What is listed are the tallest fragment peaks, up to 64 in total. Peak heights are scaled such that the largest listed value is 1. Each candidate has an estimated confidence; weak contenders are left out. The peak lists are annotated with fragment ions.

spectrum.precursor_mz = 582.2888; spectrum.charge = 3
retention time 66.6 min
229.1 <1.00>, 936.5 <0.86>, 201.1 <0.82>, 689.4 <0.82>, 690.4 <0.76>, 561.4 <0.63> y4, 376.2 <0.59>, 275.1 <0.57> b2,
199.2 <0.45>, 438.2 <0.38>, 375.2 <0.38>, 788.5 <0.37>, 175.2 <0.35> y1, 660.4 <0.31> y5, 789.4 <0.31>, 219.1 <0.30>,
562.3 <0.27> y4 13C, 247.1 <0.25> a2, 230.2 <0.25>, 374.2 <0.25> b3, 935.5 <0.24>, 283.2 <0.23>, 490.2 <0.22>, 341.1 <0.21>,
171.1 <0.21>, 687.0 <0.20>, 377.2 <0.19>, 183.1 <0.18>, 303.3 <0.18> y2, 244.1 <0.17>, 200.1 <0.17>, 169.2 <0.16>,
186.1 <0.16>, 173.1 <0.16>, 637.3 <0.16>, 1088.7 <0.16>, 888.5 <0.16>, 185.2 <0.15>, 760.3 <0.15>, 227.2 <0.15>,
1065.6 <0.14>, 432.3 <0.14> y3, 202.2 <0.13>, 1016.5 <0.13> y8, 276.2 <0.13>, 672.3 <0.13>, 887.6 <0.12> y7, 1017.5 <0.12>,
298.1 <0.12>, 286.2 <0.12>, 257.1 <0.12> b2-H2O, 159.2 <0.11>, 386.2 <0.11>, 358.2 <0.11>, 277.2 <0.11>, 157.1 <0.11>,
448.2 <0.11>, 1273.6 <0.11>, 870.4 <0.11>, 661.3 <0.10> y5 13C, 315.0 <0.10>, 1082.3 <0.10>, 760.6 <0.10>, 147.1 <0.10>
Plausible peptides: {"NC(cam)VVGQAENIVEEKR": "firm"}
Molecular formula: C71H121N23O26S; Precursor error: -7.3 ppm; Intensity explained: 21%; Stretches of unproven order: N1-C2, V4-A7, N9-I10

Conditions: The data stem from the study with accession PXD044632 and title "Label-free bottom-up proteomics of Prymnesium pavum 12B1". The sample comes from Prymnesium parvum. Recorded for this sample: strain: 12B1; material: lyophilized cell pellet; extract: tryptic peptides (urea/SDS lysate). Protease for the digest: trypsin. These are HCD spectra acquired on Orbitrap Fusion. Fragment m/z values are accurate only to about 0.5.